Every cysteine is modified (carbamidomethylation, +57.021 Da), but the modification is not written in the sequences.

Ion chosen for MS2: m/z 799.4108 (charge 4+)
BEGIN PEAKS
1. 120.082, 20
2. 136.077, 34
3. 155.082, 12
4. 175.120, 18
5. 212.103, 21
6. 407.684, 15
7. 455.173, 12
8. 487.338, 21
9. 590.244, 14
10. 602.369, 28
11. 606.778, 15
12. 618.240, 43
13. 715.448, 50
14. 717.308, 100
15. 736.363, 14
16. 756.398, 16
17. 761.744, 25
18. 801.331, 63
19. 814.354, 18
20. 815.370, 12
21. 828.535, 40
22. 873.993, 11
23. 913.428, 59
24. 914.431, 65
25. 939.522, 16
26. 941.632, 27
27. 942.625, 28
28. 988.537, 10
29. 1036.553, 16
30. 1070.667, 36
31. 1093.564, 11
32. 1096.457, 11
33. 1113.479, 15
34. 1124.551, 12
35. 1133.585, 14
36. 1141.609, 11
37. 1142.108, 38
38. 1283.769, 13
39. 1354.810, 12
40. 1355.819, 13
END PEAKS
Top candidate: MADHYVPVPGGPNNNNYANVELILDIAKR, 99%
Modified residues: none; Monoisotopic mass: 3193.5979 Da; Share of listed intensity explained: 65%; Cleavages seen: 14 of 28; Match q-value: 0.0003; Protein: Acetyl-CoA carboxylase 1 (ACACA, Q13085); Residues: 171-199; Protein's organism: Homo sapiens; Observed mass: 3193.614 Da; Order not fixed by the main ion series: M1-H4, P9-Y17, N19-V20, I26-K28
Annotated peaks:
175.120: y1
487.338: y4
602.369: y5
715.448: y6
828.535: y7
941.632: y8
1070.667: y9
1283.769: y11
1354.810: y12
1141.609: y21(2+)
455.173: b4
618.240: b5
717.308: b6
814.354: b7
407.684: b7(2+)
913.428: b8
590.244: a5
155.082: int PG
212.103: int PN
136.077: immonium Y
914.431: b8 M+1
1355.819: y12 M+1

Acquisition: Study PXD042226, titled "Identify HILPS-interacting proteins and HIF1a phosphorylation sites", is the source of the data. Sample from Homo sapiens. Experimental condition: material: RNA pull-down eluate; treatment: bait: biotinylated antisense HILPS RNA (control). Digestion enzyme: trypsin. Fragmentation by HCD; spectra measured on Q Exactive.